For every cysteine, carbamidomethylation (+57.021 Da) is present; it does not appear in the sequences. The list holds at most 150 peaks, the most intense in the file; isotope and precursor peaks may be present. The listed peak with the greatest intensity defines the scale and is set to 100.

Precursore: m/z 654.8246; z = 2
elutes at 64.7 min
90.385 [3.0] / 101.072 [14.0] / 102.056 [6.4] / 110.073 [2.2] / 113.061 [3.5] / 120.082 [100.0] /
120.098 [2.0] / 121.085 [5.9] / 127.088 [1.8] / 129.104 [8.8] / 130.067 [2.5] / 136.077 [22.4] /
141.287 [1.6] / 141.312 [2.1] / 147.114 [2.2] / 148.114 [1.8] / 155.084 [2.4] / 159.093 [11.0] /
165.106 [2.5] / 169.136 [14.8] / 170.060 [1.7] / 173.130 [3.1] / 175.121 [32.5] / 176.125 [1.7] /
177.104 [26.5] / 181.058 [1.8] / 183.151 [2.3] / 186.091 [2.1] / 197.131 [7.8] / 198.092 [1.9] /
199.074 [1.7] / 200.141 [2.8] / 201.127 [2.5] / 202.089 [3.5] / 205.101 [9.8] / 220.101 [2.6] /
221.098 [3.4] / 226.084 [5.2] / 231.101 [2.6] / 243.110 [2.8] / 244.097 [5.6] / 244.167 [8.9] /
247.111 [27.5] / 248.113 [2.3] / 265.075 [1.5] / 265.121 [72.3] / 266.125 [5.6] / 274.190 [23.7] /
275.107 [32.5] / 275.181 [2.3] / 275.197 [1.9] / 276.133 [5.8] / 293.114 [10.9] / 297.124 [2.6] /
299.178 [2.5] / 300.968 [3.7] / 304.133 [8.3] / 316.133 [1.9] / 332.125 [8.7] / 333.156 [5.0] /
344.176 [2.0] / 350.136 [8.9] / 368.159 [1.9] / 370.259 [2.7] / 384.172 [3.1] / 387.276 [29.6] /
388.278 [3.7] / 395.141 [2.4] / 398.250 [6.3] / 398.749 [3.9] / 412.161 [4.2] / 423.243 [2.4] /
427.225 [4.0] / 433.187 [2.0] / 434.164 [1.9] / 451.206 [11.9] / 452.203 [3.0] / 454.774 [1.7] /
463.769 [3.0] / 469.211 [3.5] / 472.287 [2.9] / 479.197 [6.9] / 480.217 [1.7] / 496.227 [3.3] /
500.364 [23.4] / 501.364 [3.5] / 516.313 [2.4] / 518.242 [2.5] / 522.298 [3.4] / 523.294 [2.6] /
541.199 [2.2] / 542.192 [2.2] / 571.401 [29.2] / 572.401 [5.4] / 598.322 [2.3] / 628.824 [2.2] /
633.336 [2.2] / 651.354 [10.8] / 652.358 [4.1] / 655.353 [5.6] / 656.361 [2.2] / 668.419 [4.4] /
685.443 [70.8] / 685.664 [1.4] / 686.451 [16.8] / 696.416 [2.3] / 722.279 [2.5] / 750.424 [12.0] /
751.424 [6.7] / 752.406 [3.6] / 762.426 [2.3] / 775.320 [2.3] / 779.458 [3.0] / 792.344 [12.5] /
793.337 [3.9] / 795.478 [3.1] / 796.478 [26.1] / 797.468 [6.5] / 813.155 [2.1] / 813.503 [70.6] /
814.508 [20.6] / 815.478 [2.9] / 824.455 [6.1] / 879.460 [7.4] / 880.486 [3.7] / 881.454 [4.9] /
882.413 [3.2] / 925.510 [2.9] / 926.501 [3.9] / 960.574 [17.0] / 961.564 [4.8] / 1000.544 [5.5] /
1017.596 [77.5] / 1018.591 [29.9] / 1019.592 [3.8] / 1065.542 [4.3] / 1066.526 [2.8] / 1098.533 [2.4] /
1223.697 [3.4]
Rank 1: ENWEVEVTFR
Confidence: very likely
Error: +15.3 ppm
Explained intensity: 18%
Cleavages seen: 7 of 9
Organism: Homo sapiens
Neutral mass: 1307.635 Da
Order not shown by the fragments: E1-N2, T8-F9
Labelled peaks: F immonium at 120.08 | y1+ at 175.12 | y6+ at 750.42 | W immonium at 159.09 | y5+ at 651.35 | y7+ at 879.46 | y6+ isotope at 751.42 | a1+ at 102.06 | F immonium isotope at 121.09 | b2+ at 244.10 | b2-H2O+ at 226.08 | y8+ at 1065.54 | b3-H2O+ at 412.16 | y5+ isotope at 652.36 | y4+ at 522.30 | y3+ at 423.24 | y5-H2O+ at 633.34 | b4-NH3+ at 542.19 | y1+ isotope at 176.13

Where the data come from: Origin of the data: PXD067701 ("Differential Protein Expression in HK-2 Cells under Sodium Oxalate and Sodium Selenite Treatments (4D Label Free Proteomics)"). Source organism: Homo sapiens. Experimental condition: strain: HK-2; material: cells; treatment: sodium oxalate. Protease used: trypsin. Acquisition details: instrument Q Exactive, fragmentation HCD.